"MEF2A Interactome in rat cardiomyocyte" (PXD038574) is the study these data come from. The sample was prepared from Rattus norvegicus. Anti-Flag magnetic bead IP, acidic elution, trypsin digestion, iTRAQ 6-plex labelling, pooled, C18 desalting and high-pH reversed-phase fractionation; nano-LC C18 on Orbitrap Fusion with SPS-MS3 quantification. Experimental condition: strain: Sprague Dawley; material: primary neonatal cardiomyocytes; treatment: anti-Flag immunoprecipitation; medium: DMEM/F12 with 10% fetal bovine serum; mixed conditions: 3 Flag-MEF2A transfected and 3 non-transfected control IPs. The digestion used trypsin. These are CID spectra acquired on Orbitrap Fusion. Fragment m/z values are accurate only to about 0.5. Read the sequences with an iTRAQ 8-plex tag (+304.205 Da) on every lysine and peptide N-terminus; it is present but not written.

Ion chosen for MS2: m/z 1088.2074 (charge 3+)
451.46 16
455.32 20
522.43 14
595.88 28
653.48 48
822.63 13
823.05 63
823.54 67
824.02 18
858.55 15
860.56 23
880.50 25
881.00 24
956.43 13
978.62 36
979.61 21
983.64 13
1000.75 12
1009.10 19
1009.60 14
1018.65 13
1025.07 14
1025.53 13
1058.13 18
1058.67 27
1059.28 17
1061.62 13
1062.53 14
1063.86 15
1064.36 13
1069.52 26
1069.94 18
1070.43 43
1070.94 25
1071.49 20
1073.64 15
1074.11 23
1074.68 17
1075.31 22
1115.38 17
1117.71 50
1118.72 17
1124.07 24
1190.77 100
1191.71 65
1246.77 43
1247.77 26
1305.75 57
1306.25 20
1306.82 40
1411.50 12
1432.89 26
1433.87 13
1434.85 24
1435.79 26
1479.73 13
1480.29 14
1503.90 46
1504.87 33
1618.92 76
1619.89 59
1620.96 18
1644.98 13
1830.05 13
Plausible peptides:
1. VWGNVGTVEWADPIEDPDPEVMAK, 99%
Modified residues: only the fixed ones | Chemical formula: C133[13C]14H224N34[15N]2O45S | Calculated mass: 3261.6477 Da | Precursor mass error: -14.5 ppm | Backbone bonds with an ion: 15 of 23 | Stretches of unproven order: V1-V5, G6-T7, P17-D18, P19-V21
Identified fragments: y1 at 451.46 | y2 at 522.43 | y8 2+ at 595.88 | y3 at 653.48 | y12 2+ at 823.05 | b13 2+ at 858.55 | b5 at 860.56 | y13 2+ at 880.50 | y6 at 978.62 | y15 2+ at 1009.10 | b7 at 1018.65 | y16 2+ at 1073.64 | b8 at 1117.71 | b8 M+1 at 1118.72 | y8 at 1190.77 | b9 at 1246.77 | b9 M+1 at 1247.77 | y9 at 1305.75 | b10 at 1432.89 | b10 M+1 at 1433.87 | y10 at 1434.85 | y10 M+1 at 1435.79 | b11 at 1503.90 | b11 M+1 at 1504.87 | b12 at 1618.92 | b12 M+1 at 1619.89 | y12 at 1644.98